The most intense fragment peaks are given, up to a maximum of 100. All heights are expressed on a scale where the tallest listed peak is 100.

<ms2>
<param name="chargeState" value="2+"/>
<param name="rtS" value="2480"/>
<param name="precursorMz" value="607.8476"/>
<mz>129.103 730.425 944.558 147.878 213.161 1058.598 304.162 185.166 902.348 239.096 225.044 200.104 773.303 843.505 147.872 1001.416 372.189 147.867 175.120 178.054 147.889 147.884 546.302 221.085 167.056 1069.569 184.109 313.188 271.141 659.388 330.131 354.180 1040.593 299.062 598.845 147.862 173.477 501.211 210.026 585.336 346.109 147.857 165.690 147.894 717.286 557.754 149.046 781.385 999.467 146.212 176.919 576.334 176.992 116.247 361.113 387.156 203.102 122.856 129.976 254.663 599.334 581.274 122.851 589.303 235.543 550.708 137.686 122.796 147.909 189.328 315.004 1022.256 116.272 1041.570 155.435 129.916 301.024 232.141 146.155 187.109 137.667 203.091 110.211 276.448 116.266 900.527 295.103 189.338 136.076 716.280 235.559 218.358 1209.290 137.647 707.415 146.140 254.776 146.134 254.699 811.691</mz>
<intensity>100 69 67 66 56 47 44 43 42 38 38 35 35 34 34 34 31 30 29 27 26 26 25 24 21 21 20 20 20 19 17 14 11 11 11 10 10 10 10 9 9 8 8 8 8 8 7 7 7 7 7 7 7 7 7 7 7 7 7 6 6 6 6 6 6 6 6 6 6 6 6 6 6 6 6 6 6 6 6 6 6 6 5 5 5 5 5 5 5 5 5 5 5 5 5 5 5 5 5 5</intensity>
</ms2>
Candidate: [+57.0215]-VNTIAIKNER 85%
Modified residues: carbamidomethylation on the N-terminus | Monoisotopic mass: 1213.6779 Da | Mass error: +2.3 ppm | Matched intensity: 33% | Cleavages seen: 8 of 9 | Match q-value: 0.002 | Organism: Nitratidesulfovibrio vulgaris
Annotated peaks: 129.103 a1, 730.425 y6, 944.558 y8, 1058.598 y9, 304.162 y2, 843.505 y7, 372.189 b3, 175.120 y1, 546.302 y4, 271.141 b2, 659.388 y5, 354.180 b3-H2O, 598.845 p-H2O++, 599.334 p-NH3++, 1041.570 y9-NH3

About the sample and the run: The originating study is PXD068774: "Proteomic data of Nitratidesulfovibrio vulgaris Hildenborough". The sample was taken from Nitratidesulfovibrio vulgaris str. Hildenborough. The sample: strain: Hildenborough DSM 644; material: whole cell pellet; treatment: no sulfamethoxazole; dose: 0 µM; medium: hydrogen, acetate, sulfate; time: day 31, late stationary phase; extract: tryptic digest of crude extract. Digestion of the proteins employed trypsin. Acquisition details: instrument Orbitrap Fusion, fragmentation HCD.